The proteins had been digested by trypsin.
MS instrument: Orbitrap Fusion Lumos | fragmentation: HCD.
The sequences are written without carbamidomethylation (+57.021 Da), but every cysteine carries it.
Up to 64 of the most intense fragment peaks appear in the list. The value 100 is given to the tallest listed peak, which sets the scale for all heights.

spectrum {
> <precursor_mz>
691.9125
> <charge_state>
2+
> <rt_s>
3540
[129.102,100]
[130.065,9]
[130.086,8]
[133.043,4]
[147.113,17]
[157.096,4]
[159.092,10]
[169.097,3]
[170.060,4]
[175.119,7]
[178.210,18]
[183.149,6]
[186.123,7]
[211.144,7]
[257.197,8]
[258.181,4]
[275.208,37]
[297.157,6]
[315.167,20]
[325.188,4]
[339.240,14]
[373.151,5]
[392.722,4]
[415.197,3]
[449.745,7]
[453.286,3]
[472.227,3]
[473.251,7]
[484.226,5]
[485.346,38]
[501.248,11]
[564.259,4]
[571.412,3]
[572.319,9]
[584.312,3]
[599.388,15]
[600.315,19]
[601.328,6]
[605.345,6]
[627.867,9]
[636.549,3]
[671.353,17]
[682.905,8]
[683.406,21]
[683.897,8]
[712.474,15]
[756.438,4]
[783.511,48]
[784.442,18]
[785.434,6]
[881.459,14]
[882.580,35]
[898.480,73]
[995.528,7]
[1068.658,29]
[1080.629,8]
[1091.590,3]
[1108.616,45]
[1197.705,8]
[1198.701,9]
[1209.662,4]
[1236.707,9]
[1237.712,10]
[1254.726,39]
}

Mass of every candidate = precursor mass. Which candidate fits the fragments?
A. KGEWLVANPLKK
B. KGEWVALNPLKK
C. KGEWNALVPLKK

Answer: B (KGEWVALNPLKK). Per candidate, the matched b and y ions number 19 for A, 23 for B and 16 for C.

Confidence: 99%
Fragment assignments: 129.10 [y1-H2O], 130.09 [y1-NH3], 147.11 [y1], 159.09 [imm. W], 169.10 [b2-NH3], 183.15 [internal PL-CO], 186.12 [b2], 211.14 [internal PL], 257.20 [y2-H2O], 258.18 [y2-NH3], 275.21 [y2], 297.16 [b3-H2O], 315.17 [b3], 325.19 [internal LNP], 339.24 [internal PLK], 373.15 [internal GEW], 392.72 [b7^2], 415.20 [internal EWV], 449.75 [b8^2], 453.29 [internal NPLK], 473.25 [a4], 484.23 [b4-NH3], 485.35 [y4], 501.25 [b4], 572.32 [a5], 599.39 [y5], 600.32 [b5], 627.87 [y11^2], 671.35 [b6], 682.91 [p-H2O^2], 683.41 [p-NH3^2], 712.47 [y6], 756.44 [a7], 783.51 [y7], 784.44 [b7], 881.46 [b8-NH3], 882.58 [y8], 898.48 [b8], 995.53 [b9], 1068.66 [y9], 1080.63 [a10], 1091.59 [b10-NH3], 1108.62 [b10], 1197.71 [y10], 1198.70 [y10 13C], 1236.71 [b11], 1237.71 [b11 13C], 1254.73 [y11]